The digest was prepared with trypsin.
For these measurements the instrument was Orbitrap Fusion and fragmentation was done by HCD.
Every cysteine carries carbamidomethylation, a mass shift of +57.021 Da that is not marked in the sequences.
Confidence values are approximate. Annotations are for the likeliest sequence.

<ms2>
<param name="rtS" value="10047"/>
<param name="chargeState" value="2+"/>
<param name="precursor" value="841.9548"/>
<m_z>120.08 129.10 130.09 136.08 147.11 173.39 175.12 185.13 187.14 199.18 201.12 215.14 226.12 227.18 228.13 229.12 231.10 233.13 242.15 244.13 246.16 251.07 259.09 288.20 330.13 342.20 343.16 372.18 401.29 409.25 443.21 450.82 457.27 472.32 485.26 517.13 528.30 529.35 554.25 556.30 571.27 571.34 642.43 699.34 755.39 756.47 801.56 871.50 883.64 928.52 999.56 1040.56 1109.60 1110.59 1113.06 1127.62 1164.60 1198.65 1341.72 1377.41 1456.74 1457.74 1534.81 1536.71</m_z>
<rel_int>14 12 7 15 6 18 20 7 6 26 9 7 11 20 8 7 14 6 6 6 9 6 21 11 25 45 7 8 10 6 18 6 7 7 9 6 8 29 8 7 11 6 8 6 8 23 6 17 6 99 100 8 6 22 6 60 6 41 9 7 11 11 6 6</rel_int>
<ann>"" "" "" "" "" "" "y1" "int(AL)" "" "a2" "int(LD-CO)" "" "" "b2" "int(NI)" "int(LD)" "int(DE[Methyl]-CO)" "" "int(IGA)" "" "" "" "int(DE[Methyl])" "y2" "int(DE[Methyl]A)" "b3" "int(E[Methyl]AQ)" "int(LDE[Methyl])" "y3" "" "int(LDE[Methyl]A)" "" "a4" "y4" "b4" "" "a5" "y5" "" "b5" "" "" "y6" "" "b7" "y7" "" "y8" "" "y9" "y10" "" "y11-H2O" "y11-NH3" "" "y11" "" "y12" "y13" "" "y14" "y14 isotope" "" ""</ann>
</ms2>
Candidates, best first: {"LLDE[Methyl]AQAGDNIGALLR": "good, 90%"}
Modifications: methylation on E4 | Molecular formula: C72H123N21O25 | Matched intensity: 77% | Cleavages seen: 14 of 15 | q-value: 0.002 | Measured neutral mass: 1681.895 Da | Residues whose order the peaks leave open: none